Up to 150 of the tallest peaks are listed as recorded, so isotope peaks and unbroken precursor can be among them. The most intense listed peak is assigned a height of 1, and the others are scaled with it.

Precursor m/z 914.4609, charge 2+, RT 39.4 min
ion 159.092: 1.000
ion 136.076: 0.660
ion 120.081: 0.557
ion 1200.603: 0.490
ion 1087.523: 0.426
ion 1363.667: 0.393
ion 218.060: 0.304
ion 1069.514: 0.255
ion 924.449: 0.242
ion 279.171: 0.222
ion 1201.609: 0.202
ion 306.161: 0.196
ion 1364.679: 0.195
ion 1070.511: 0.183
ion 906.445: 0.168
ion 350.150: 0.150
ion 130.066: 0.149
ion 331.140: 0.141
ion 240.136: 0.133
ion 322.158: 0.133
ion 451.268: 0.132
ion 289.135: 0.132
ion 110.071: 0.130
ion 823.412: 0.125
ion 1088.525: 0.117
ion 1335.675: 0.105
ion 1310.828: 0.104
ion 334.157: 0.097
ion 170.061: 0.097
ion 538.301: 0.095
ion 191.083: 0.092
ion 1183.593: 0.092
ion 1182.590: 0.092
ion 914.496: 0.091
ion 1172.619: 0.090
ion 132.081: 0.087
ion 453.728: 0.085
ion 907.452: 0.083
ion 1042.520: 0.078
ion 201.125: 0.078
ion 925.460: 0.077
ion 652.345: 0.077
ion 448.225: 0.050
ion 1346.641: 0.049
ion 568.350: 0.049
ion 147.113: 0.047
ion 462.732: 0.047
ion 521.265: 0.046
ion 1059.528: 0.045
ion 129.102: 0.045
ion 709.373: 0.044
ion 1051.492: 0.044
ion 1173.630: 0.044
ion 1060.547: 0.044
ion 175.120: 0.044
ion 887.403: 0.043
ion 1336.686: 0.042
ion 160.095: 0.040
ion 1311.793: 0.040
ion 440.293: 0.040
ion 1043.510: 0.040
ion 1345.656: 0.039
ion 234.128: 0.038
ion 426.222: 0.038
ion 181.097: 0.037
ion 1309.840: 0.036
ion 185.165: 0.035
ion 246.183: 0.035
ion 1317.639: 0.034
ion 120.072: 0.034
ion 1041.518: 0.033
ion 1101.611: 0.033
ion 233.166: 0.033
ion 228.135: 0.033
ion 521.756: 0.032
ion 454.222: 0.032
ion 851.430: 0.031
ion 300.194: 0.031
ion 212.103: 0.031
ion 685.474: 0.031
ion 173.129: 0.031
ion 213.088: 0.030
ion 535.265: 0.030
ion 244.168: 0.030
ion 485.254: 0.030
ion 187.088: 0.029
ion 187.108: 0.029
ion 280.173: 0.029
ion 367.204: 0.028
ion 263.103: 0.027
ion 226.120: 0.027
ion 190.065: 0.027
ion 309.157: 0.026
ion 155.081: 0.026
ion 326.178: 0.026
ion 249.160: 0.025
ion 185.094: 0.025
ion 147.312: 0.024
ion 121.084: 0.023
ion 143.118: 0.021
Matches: {"SLLHSNGNTYLYWFL": "firm, 99%"}
PTMs: none
Formula: C88H122N20O23
Matched intensity: 72%
Precursor neutral mass: 1826.907 Da
Order not shown by the fragments: S1-L2, L3-H4, F14-L15
Ion assignments: 279.171 y2, 201.125 b2, 451.268 b4, 538.301 b5, 652.345 b6, 709.373 b7, 823.412 b8, 924.449 b9, 462.732 b9^2+, 1087.523 b10, 1200.603 b11, 1363.667 b12, 906.445 b9-H2O, 453.728 b9-H2O^2+, 454.222 b9-NH3^2+, 1069.514 b10-H2O, 535.265 b10-H2O^2+, 1182.590 b11-H2O, 1183.593 b11-NH3, 1345.656 b12-H2O, 1346.641 b12-NH3, 173.129 a2, 1059.528 a10, 1172.619 a11, 1335.675 a12, 306.161 WF-CO internal, 322.158 YW-CO internal, 334.157 WF internal, 350.150 YW internal, 110.071 Imm-H, 120.081 Imm-F, 136.076 Imm-Y, 159.092 Imm-W, 121.084 Imm-F isotope, 160.095 Imm-W isotope, 280.173 y2 isotope, 907.452 b9-H2O isotope, 925.460 b9 isotope, 1070.511 b10-H2O isotope, 1088.525 b10 isotope, 1173.630 a11 isotope, 1201.609 b11 isotope, 1336.686 a12 isotope, 1364.679 b12 isotope

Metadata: The digestion used trypsin. The peptide ions were fragmented by HCD; the mass spectrometer was Orbitrap Fusion Lumos.